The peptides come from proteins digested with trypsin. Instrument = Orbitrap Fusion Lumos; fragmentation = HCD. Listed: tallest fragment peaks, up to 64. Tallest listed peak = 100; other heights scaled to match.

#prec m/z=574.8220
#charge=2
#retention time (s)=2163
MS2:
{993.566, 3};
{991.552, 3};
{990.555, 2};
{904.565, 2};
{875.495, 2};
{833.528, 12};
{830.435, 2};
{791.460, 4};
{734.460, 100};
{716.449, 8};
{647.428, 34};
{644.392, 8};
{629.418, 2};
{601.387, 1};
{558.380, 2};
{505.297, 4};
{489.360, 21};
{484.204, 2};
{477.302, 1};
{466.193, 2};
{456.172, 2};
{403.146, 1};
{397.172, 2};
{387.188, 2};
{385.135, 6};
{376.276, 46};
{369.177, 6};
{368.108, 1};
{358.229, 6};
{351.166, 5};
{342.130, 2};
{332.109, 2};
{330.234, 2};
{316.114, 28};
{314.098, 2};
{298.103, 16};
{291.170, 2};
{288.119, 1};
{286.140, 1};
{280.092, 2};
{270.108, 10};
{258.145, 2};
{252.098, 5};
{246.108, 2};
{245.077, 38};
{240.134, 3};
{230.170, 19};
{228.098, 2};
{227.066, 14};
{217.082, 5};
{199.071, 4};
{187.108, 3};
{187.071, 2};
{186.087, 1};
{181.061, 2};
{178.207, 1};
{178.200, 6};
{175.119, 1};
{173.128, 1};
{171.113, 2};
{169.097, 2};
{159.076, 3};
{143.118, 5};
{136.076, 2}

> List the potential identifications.
EDAVSASLK[TMT6plex]
Confidence: 99%

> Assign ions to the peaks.
m/z 143.12: internal-AV-CO
m/z 159.08: internal-SA
m/z 169.10: internal-VS-H2O
m/z 171.11: internal-AV
m/z 187.07: internal-DA
m/z 187.11: internal-VS
m/z 217.08: a2
m/z 227.07: b2-H2O
m/z 228.10: internal-SAS-H2O
m/z 230.17: intact tag
m/z 240.13: internal-AVS-H2O
m/z 245.08: b2
m/z 246.11: internal-SAS
m/z 258.15: internal-AVS
m/z 286.14: internal-DAV
m/z 288.12: a3
m/z 298.10: b3-H2O
m/z 316.11: b3
m/z 376.28: y1
m/z 397.17: b4-H2O
m/z 484.20: b5-H2O
m/z 489.36: y2
m/z 558.38: y3-H2O
m/z 629.42: y4-H2O
m/z 647.43: y4
m/z 716.45: y5-H2O
m/z 734.46: y5
m/z 833.53: y6
m/z 904.57: y7

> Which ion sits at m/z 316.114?
Ion: b3. m/z: 316.114. Corresponds to the first 3 residues (EDA), charge 1+.

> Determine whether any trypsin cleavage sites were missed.
None.

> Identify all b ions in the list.
b2 and b3.